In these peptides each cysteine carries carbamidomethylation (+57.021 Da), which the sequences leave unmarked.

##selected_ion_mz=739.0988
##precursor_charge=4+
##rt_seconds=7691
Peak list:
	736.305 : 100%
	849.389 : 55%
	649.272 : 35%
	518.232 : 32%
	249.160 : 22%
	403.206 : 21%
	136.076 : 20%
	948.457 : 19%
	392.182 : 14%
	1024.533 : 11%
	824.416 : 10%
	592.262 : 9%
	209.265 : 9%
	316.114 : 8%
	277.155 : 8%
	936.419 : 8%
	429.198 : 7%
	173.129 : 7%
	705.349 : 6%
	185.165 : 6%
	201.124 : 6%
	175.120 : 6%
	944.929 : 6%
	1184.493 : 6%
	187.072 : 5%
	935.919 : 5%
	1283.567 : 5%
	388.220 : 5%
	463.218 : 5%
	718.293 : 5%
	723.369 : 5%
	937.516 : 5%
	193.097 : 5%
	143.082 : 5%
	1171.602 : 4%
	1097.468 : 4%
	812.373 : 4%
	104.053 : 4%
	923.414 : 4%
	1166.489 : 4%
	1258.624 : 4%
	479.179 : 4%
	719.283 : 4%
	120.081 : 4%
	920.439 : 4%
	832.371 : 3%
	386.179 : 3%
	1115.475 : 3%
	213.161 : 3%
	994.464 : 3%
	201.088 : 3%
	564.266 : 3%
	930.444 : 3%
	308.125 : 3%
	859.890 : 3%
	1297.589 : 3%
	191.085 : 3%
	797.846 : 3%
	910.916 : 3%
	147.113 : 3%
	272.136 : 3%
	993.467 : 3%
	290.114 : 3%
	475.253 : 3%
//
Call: LYDAELSQMQTHVSDTSVVLSMDNNR
Confidence in the match: 99%
PTMs: none; Chemical formula: C122H197N35O46S2; Monoisotopic mass: 2952.3593 Da; Intensity explained: 77%; Protein: Keratin, type II cytoskeletal 4 (KRT4, P19013); Taxon: Homo sapiens
Assigned peaks: 104.05 imm. M, 136.08 imm. Y, 173.13 LS-CO internal, 175.12 y1, 185.17 VL-CO internal, 187.07 DA internal, 201.09 AE internal, 201.12 LS internal, 213.16 VL internal, 249.16 a2, 272.14 y2-NH3, 277.16 b2, 316.11 DAE internal, 386.18 y3-NH3, 392.18 b3, 403.21 y3, 429.20 DAEL internal, 463.22 b4, 479.18 YDAE internal, 518.23 y4, 564.27 a5, 592.26 b5, 649.27 y5, 705.35 b6, 718.29 y6-H2O, 719.28 y6-NH3, 736.31 y6, 832.37 y7-NH3, 849.39 y7, 859.89 b15 2+, 920.44 b8, 930.44 y8-H2O, 944.93 b17-H2O 2+, 948.46 y8, 994.46 b18-H2O 2+

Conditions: The biological material was derived from Homo sapiens. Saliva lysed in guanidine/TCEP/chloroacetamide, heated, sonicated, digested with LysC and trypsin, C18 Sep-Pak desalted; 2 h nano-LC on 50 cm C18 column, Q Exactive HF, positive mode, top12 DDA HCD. Recorded for this sample: material: stimulated saliva; extract: LysC and trypsin digest; method: nano-LC C18 reversed phase, Q Exactive HF, top12 DDA HCD. Fragmentation method: HCD.